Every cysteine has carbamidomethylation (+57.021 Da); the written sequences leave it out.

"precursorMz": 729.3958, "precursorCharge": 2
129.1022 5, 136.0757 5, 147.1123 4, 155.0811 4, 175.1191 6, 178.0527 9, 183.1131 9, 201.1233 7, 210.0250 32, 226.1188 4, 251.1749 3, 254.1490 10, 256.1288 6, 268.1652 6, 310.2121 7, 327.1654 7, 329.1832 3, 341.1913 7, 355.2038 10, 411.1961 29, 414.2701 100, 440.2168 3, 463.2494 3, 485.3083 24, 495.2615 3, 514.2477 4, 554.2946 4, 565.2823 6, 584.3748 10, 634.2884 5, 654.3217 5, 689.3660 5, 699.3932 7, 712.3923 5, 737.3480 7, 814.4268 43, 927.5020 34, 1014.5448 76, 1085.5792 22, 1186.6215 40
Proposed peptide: VTATASIN[Deamidated]DVAPGIK - very high
Elemental formula: C63H108N16O23 | Share of listed intensity explained: 69% | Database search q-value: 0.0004 | Source protein: Uncharacterized protein (CHLRE_05g241950v5, A8I528) | Residues: 80-94 | Protein's organism: Chlamydomonas reinhardtii | Measured neutral mass: 1456.777 Da | Residues the ladder does not order: V1-T2, N8-D9, P12-I14
Labelled peaks: 129.1022 y1-H2O, 147.1123 y1, 155.0811 internal PG, 183.1131 b2-H2O, 201.1233 b2, 226.1188 internal APG, 254.1490 b3-H2O, 268.1652 internal VAP, 414.2701 y4, 485.3083 y5, 584.3748 y6, 814.4268 y8, 927.5020 y9, 1014.5448 y10, 1085.5792 y11, 1186.6215 y12

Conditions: The sample was taken from Chlamydomonas reinhardtii. Lipid droplets were isolated from nitrogen-starved Chlamydomonas reinhardtii wild type and two abhd1 insertional knockout mutants. Label-free proteomics compares the LD protein composition between the mutants and wild type, with three replicates each. The sample: material: isolated lipid droplets; treatment: nitrogen starvation; genotype: wild type. Proteins were digested with trypsin. Spectrometer: Q Exactive HF.